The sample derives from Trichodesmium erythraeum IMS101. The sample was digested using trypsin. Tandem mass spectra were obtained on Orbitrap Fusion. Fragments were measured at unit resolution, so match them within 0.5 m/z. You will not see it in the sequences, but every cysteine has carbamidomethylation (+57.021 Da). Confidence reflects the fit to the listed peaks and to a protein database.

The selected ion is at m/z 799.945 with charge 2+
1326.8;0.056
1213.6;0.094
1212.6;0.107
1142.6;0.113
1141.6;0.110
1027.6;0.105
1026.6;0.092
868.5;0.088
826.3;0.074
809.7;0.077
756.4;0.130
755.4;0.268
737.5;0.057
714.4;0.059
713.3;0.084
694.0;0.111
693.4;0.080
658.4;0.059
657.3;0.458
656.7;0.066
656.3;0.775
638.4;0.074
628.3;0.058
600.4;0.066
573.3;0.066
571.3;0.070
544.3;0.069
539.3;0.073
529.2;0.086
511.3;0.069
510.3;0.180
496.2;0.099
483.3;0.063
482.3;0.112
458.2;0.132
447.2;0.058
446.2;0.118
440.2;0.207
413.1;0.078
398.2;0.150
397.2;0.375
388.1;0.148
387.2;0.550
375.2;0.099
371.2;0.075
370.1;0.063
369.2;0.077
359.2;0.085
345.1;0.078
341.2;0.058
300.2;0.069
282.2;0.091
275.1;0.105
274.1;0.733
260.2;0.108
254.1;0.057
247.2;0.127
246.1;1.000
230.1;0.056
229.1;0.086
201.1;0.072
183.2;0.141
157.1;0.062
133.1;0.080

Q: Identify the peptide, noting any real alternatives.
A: CLLADGTIVPLADIK
Probability correct: 0.99

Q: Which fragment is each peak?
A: 133.1 a1 | 246.1 a2 | 260.2 y2 | 274.1 b2 | 359.2 a3 | 369.2 b3-H2O | 375.2 y3 | 387.2 b3 | 388.1 b3 iso1 | 440.2 b4-H2O | 446.2 y4 | 458.2 b4 | 571.3 y11++ | 573.3 b5 | 638.4 y6-H2O | 656.3 y6 | 713.3 b7-H2O | 737.5 y7-H2O | 755.4 y7 | 756.4 y7 iso1 | 826.3 b8-H2O | 868.5 y8 | 1026.6 y10 | 1141.6 y11 | 1212.6 y12 | 1213.6 y12 iso1

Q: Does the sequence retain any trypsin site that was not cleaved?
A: No, none.

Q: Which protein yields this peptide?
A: Sulfotransferase (Tery_1481, Q115Q4), residues 128 to 142.

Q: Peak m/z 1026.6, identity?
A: You are looking at y10 at m/z 1026.6, which corresponds to the last 10 residues (GTIVPLADIK), charge 1+.